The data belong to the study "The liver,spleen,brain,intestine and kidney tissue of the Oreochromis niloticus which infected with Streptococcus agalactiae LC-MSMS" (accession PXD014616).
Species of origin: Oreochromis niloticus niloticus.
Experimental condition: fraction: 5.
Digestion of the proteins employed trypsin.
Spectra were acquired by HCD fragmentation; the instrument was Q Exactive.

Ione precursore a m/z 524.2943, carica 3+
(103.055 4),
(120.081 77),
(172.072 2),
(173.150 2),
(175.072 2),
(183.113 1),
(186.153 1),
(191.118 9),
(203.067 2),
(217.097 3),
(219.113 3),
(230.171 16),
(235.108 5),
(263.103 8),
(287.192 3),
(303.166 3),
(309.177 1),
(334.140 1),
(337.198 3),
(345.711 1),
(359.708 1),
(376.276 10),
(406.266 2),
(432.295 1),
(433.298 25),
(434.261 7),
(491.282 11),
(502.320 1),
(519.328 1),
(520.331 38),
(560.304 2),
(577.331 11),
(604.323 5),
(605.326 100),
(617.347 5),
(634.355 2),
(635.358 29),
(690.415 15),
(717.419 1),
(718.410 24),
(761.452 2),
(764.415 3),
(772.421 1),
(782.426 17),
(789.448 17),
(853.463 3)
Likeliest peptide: (tmt)-GFGNIAFDSGK(tmt), probability 0.99
Chemical formula: C66[13C]8H113N15[15N]2O20; Calculated mass: 1569.8557 Da; Matched intensity: 94%; Bond coverage: 10 of 10; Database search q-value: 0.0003; Taxon: Oreochromis niloticus; Neutral mass: 1569.861 Da; Residues whose order the peaks leave open: none
Assignments: 376.28 y1 | 433.30 y2 | 520.33 y3 | 635.36 y4 | 782.43 y5 | 853.46 y6 | 287.19 b1 | 434.26 b2 | 491.28 b3 | 605.33 b4 | 718.41 b5 | 789.45 b6 | 502.32 y3-H2O | 617.35 y4-H2O | 309.18 y4-H2O++ | 764.42 y5-H2O | 560.30 y9-H2O++ | 772.42 b6-NH3 | 406.27 a2 | 577.33 a4 | 690.42 a5 | 761.45 a6 | 172.07 GN internal | 175.07 DS-CO internal | 191.12 AF-CO internal | 203.07 DS internal | 219.11 AF internal | 235.11 FD-CO internal | 263.10 FD internal | 334.14 AFD internal | 120.08 Imm-F | 230.17 intact tag